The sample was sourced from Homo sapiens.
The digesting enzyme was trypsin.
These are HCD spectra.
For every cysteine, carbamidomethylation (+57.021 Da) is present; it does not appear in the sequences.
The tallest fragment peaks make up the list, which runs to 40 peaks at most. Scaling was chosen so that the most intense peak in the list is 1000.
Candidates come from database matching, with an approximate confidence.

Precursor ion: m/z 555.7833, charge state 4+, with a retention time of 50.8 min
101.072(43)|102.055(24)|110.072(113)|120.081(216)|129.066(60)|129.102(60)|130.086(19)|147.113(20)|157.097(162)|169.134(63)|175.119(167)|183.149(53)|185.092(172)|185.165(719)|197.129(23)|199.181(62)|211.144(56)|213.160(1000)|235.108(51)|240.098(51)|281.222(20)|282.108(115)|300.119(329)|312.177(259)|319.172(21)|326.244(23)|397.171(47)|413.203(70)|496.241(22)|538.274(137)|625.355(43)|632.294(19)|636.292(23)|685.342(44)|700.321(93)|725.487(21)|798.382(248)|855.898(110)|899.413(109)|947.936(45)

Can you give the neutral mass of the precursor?
2219.104 Da, from (m/z − 1.00728) × 4.

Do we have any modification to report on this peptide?
Nope.

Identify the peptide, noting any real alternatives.
VLLPSDPVQEGRDEFPEHR (confidence 0.99)

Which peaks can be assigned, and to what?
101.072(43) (Q immonium)|102.055(24) (E immonium)|110.072(113) (H immonium)|120.081(216) (F immonium)|129.066(60) (?)|129.102(60) (?)|130.086(19) (?)|147.113(20) (?)|157.097(162) (internal PS-CO)|169.134(63) (internal PV-CO)|175.119(167) (y1)|183.149(53) (internal LP-CO)|185.092(172) (internal PS)|185.165(719) (a2)|197.129(23) (internal PV)|199.181(62) (?)|211.144(56) (internal LP)|213.160(1000) (b2)|235.108(51) (?)|240.098(51) (?)|281.222(20) (?)|282.108(115) (internal PSD-H2O)|300.119(329) (internal PSD)|312.177(259) (y2)|319.172(21) (?)|326.244(23) (b3)|397.171(47) (internal PSDP)|413.203(70) (internal LPSD)|496.241(22) (internal PSDPV)|538.274(137) (y4)|625.355(43) (b6)|632.294(19) (y16^3)|636.292(23) (y10^2)|685.342(44) (y5)|700.321(93) (y11^2)|725.487(21) (?)|798.382(248) (y13^2)|855.898(110) (y14^2)|899.413(109) (y15^2)|947.936(45) (y16^2)

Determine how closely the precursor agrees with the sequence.
We calculate m/z 555.7816, so the error is +3.1 ppm.

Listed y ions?
y1, y2, y4, y5, y10, y11, y13, y14, y15 and y16.

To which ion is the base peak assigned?
Peak at m/z 213.160, assigned b2: the first 2 residues (VL), charge 1+.